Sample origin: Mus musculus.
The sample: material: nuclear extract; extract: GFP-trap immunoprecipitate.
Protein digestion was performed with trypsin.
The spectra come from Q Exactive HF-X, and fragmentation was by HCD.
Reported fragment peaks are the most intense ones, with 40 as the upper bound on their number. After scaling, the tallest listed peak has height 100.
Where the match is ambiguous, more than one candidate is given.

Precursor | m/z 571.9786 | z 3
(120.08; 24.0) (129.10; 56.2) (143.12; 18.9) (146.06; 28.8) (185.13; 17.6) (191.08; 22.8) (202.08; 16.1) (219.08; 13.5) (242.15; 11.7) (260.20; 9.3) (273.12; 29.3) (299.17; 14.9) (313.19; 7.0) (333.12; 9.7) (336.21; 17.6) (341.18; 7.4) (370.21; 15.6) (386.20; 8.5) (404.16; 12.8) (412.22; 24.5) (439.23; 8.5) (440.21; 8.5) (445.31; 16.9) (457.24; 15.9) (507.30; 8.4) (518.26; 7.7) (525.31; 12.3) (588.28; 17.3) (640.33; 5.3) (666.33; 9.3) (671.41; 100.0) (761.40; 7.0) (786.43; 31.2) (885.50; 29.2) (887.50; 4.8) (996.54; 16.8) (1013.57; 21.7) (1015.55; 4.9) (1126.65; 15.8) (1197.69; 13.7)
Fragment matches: 260.20 = y2 +IK; 445.31 = y4 +GK; 671.41 = y6 +PE; 336.21 = y6²⁺; 786.43 = y7 +D; 885.50 = y8 +V; 1013.57 = y9 +Q; 1126.65 = y10 +I; 1197.69 = y11 +A; 219.08 = b2 +MS; 333.12 = b3 +N; 404.16 = b4 +A; 588.28 = b6 +LA; 129.10 = y1-H2O; 996.54 = y9-NH3; 191.08 = a2; 185.13 = int. AL; 202.08 = int. SN; 242.15 = int. IQ; 273.12 = int. SNA; 299.17 = int. NAL; 313.19 = int. AIQ; 370.21 = int. NALA; 386.20 = int. SNAL; 412.22 = int. PEGK; 440.21 = int. QVDP; 525.31 = int. PEGKI
Match: MSNALAIQVDPEGKIK
Certainty: 99%
Mods: none
Formula: C74H128N20O24S
Theoretical neutral mass: 1712.9131 Da
Precursor error: +0.5 ppm
Share of listed intensity explained: 79%
Protein match: SNW domain-containing protein 1 (Snw1, Q9CSN1)
Stretches of unproven order: M1-S2, P11-E12, G13-K14, I15-K16